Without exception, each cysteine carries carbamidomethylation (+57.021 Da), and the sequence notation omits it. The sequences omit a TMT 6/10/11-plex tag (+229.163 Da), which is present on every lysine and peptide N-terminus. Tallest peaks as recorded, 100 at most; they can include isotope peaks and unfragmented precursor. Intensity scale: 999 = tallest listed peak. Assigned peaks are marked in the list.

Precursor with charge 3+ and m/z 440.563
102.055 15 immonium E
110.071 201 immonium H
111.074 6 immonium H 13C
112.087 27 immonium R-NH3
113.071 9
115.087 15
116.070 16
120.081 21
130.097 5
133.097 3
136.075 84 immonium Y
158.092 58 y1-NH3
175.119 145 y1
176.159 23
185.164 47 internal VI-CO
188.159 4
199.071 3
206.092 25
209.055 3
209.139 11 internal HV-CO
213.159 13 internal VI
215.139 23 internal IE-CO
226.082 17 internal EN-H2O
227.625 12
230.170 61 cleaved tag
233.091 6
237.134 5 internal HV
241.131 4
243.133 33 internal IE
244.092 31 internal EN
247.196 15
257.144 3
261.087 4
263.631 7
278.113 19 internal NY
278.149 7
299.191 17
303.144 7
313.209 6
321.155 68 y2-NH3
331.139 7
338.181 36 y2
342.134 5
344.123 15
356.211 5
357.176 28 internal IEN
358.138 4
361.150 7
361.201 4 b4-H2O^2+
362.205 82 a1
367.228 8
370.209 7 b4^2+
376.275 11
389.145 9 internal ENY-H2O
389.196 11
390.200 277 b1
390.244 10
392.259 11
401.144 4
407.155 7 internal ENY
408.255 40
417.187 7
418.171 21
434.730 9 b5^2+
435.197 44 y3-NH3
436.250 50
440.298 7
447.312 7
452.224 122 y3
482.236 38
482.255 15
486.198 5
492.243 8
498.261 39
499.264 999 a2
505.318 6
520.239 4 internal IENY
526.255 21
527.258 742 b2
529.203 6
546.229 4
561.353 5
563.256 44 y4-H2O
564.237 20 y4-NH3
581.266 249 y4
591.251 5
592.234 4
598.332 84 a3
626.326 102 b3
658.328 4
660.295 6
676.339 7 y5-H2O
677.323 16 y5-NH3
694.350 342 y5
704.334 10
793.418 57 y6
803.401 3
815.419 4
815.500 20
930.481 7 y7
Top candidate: CHVIENYR
Conf.: confident, 99%
Monoisotopic mass: 1318.6655 Da; Bond coverage: 7 of 7; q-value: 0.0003; Source protein: cathepsin X (NEMVEDRAFT_v1g117697, A7SGN5); Location: 128-135; Protein's organism: Nematostella vectensis; Observed mass: 1318.667 Da

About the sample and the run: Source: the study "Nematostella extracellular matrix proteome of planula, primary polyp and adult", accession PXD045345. In terms of species, the sample is from Nematostella vectensis. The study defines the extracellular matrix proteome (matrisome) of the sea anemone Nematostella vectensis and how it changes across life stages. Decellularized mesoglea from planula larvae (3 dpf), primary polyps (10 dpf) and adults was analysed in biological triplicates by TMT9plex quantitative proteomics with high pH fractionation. Experimental condition: material: decellularized mesoglea (extracellular matrix). The proteins were cleaved with trypsin. MS/MS acquired on Q Exactive.